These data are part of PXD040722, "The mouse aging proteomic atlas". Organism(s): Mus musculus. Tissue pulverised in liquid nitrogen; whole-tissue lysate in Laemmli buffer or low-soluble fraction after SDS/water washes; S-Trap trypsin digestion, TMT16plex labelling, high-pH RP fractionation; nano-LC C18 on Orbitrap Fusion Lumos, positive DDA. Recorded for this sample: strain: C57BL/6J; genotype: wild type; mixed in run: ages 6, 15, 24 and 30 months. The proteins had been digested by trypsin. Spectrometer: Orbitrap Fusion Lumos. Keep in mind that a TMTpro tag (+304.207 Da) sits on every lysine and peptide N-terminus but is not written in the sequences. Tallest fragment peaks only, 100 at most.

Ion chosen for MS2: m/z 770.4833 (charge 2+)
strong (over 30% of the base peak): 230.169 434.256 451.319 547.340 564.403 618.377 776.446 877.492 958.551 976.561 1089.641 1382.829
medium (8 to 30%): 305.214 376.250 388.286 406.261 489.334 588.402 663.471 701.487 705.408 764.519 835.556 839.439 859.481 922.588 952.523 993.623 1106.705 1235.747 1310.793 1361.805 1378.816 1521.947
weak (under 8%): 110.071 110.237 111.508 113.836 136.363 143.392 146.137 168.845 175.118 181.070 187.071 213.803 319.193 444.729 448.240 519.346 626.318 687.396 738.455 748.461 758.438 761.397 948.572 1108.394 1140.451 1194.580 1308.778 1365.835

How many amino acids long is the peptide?
The peptide has 9 residues.

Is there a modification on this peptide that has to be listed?
No, none to report.

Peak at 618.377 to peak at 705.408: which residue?
Subtraction gives 87.031, which matches the residue mass of serine (S) (87.032).

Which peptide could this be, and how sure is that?
ELASATVIK
Estimated probability: 99%

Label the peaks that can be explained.
305.214 = tag ion | 406.261 = a1 | 434.256 = b1 | 451.319 = y1 | 519.346 = a2 | 547.340 = b2 | 564.403 = y2 | 618.377 = b3 | 663.471 = y3 | 687.396 = b4-H2O | 705.408 = b4 | 758.438 = b5-H2O | 764.519 = y4 | 776.446 = b5 | 835.556 = y5 | 859.481 = b6-H2O | 877.492 = b6 | 922.588 = y6 | 948.572 = a7 | 958.551 = b7-H2O | 976.561 = b7 | 993.623 = y7 | 1089.641 = b8 | 1106.705 = y8

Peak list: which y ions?
y1, y2, y3, y4, y5, y6, y7 and y8.